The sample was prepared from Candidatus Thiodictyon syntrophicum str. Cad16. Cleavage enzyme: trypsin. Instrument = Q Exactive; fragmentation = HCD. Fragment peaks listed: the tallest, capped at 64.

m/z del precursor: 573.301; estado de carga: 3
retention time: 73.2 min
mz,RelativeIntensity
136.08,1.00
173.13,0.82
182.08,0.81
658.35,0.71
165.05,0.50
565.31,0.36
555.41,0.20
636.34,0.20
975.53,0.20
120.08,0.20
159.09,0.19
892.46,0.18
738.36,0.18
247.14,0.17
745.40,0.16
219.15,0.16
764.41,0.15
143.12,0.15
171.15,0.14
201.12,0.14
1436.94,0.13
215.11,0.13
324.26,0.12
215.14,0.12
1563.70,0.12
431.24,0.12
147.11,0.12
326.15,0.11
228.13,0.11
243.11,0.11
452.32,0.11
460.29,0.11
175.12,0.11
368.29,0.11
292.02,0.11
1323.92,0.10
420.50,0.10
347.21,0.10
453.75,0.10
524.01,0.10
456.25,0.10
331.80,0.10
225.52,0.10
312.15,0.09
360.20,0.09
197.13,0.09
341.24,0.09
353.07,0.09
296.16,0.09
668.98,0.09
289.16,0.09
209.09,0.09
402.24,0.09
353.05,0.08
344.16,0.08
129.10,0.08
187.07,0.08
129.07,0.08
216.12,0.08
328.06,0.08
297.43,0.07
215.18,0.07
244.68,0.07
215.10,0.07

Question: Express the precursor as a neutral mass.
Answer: Neutral mass = 3 × (m/z − 1.00728) = 1716.881 Da.

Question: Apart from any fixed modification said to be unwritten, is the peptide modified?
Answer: Nope.

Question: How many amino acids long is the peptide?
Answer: Residue count: 16.

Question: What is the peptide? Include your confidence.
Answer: EIAAAIQEGAQAYLNR
Probability: 99%

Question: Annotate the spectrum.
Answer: 136.08 (immonium Y) | 565.31 (y4) | 636.34 (y5) | 892.46 (y8) | 764.41 (y6) | 215.14 (a2) | 175.12 (y1) | 456.25 (b5) | 296.16 (b3-H2O) | 289.16 (y2) | 402.24 (y3)